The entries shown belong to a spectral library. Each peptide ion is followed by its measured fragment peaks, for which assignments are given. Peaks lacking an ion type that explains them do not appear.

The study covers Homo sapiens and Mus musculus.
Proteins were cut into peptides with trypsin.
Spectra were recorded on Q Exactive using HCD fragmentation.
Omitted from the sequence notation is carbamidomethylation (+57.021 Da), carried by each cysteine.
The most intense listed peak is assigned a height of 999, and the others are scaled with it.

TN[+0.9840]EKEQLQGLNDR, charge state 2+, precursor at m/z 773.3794
175.119 633 y1
199.072 100 b2-H2O
217.082 144 b2
240.134 277 internal EK-H2O
258.110 80 internal EQ
258.145 115 internal EK
318.130 112 a3
346.124 264 b3
404.188 210 y3
456.211 105 b4-H2O
474.217 148 b4
517.274 53 y4
574.295 888 y5
585.253 219 b5-H2O
592.308 106 y10-NH3 2+
600.821 699 y10 2+
603.264 229 b5
656.338 369 y11-H2O 2+
665.342 918 y11 2+
685.329 167 y6-NH3
702.353 777 y6
714.339 123 y12-NH3 2+
722.856 320 y12 2+
731.318 210 b6
764.375 362 prec-H2O 2+
764.871 503 prec-NH3 2+
815.438 640 y7
844.409 181 b7
926.478 165 y8-NH3
943.495 788 y8
972.466 143 b8
1072.539 999 y9
1200.638 249 y10
Assignment confidence: 99%